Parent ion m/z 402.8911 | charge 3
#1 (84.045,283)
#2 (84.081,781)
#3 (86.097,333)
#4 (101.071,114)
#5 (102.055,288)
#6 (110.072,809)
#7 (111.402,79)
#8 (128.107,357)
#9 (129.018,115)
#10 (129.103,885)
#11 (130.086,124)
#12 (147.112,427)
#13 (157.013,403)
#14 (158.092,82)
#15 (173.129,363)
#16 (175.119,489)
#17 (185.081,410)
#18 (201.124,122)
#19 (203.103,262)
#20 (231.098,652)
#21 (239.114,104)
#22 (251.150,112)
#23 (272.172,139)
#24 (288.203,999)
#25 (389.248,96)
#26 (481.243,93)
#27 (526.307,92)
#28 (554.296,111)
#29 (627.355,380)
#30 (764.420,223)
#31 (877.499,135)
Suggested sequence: VTEIHTHNKK
Probability: 0.99
PTMs: none | Monoisotopic mass: 1205.6517 Da | Mass error: -0.2 ppm | Bonds covered: 8 of 9 | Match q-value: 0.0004 | Protein match: Tumor necrosis factor alpha-induced protein 8-like protein 3 (Tnfaip8l3, Q3TBL6) | Residues: 63-72 | Taxon: Mus musculus | Precursor neutral mass: 1205.651 Da
Fragment ions: 84.05 -> immonium E-H2O | 84.08 -> immonium K-NH3 | 86.10 -> immonium L/I | 102.06 -> immonium E | 110.07 -> immonium H | 129.10 -> y(1)-H2O | 130.09 -> y(1)-NH3 | 147.11 -> y(1) | 173.13 -> a(2) | 201.12 -> b(2) | 389.25 -> y(3) | 526.31 -> y(4) | 554.30 -> y(9)²⁺ | 627.36 -> y(5) | 764.42 -> y(6) | 877.50 -> y(7)

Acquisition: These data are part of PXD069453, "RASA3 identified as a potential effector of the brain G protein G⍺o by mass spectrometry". Source organism: Mus musculus. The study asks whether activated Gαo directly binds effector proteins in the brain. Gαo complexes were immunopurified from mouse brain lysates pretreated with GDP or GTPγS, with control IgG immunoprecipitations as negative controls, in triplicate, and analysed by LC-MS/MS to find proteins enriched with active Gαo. Conditions of this sample: material: whole brain lysate immunoprecipitate; treatment: anti-Gαo IP, GTPγS; dose: 100 µM nucleotide; extract: gel plug in-gel tryptic digest. Proteins were proteolysed with trypsin. The mass spectrometer used for acquisition was Q Exactive Plus.